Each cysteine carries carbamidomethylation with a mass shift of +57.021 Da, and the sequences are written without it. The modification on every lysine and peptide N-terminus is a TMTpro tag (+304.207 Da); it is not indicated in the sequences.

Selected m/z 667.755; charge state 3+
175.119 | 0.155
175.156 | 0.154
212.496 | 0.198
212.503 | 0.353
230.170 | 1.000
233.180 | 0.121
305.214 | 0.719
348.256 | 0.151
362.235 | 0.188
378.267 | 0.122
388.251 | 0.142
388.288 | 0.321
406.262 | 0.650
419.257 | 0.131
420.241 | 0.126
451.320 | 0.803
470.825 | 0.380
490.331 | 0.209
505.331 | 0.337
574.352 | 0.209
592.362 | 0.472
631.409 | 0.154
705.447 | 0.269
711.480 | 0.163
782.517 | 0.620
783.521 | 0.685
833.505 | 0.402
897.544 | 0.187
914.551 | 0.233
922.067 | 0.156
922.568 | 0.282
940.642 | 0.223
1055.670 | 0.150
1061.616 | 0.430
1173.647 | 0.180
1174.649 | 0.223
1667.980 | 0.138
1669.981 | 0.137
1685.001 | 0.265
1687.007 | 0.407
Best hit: TVSLQIDGKK, 0.99
Modifications: only the fixed ones | Formula: C71[13C]21H160N16[15N]6O25 | Source protein: DIRAS family GTPase 2 (Diras2, A0A8I5ZKR8) | Residues: 173-182 | Organism: Rattus norvegicus | Order not fixed by the main ion series: G8-K9
Fragment matches: y1 = 451.320, intact tag = 305.214, b1 = 406.262, b3 = 592.362, b7 = 1061.616, b5 = 833.505, y3 2+ = 470.825, b2 = 505.331, b4 = 705.447, y3 = 940.642, b3-H2O = 574.352, y4 = 1055.670, a1 = 378.267

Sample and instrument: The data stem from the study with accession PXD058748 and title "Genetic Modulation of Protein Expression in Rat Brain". Species sampled: Rattus norvegicus. The sample: material: whole brain. Proteins were cut into peptides with trypsin. The mass spectrometer used was Orbitrap Fusion, with HCD as the fragmentation method.